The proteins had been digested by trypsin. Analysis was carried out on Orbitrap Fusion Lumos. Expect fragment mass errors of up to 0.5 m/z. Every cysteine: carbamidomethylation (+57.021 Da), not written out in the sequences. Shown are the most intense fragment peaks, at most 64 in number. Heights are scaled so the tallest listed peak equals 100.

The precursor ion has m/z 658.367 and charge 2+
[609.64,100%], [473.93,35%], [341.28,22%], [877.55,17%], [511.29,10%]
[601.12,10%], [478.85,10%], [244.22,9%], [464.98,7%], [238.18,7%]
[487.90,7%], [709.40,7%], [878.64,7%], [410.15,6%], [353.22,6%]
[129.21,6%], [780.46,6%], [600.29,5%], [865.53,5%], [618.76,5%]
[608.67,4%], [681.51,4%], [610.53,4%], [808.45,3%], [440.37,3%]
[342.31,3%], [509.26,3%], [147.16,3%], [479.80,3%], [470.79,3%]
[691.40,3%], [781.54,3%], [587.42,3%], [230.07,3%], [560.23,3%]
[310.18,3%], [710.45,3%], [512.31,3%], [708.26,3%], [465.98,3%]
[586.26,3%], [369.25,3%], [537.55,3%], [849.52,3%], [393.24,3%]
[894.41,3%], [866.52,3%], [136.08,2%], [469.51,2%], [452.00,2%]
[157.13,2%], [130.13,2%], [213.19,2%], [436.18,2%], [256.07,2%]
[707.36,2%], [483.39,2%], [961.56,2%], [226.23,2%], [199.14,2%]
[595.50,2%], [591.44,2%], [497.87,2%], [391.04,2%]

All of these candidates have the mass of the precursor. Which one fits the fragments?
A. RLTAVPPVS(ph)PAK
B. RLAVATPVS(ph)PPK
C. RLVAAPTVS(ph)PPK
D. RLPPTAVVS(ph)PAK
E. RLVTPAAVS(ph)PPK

RLVAAPTVS(ph)PPK, candidate C.

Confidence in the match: almost certain
Marked peaks: y1 (147.16), y2 (244.22), y6 (708.26), y9++ (473.93), b3 (369.25), b4 (440.37), b5 (511.29), b7 (709.40), b8 (808.45), y2-H2O (226.23), y4-H3PO4 (410.15), y5-H3PO4 (509.26), y7-H3PO4 (707.36), y9-H3PO4 (849.52), b6-NH3 (591.44), b9-H3PO4 (877.55), a5 (483.39), y3 or a3 (341.28), prec-H3PO4++ (609.64), b5 M+1 (512.31), b7 M+1 (710.45), b9-H3PO4 M+1 (878.64)